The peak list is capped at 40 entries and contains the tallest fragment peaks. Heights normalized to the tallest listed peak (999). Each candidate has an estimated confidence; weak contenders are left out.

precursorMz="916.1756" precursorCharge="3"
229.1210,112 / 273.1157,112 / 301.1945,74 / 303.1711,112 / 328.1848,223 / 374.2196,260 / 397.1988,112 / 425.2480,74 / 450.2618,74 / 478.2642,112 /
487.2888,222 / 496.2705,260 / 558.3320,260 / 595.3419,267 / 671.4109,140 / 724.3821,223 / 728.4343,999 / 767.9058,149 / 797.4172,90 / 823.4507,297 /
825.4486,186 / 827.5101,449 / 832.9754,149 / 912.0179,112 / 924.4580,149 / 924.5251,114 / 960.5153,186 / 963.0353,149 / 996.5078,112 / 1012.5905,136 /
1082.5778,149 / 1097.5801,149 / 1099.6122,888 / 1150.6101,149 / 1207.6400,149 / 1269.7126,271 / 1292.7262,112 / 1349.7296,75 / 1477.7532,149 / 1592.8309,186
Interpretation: LDVPGIEVTTGPLGQGISNAVGLALAQR
Assignment confidence: 99%
Not ruled out: none in contention
Modifications: none
Molecular formula: C120H204N34O39
Monoisotopic mass: 2745.5025 Da
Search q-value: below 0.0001
Order taken from the database: L1-D2, P4-I6, T10-G11, P12-L13, G16-I17, N19-A20, A24-L25, A26-R28
Fragment annotation: y(7) 728.4343, y(11) 1099.6122, y(8) 827.5101, b(8) 823.4507, y(13) 1269.7126, b(6) 595.3419, y(3) 374.2196, y(5) 558.3320, b(3) 328.1848, b(7) 724.3821, y(17)++ 832.9754, b(11) 1082.5778, y(6) 671.4109, y(10) 1012.5905, b(2) 229.1210, y(19)++ 912.0179, b(13) 1292.7262, b(14) 1349.7296

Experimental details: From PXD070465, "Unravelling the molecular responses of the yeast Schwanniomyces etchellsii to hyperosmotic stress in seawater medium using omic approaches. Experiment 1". The sample: organism: Schwanniomyces etchellsii; strain: CECT 11406; material: yeast cells. Digestion: trypsin. MS/MS acquired on TripleTOF 6600+.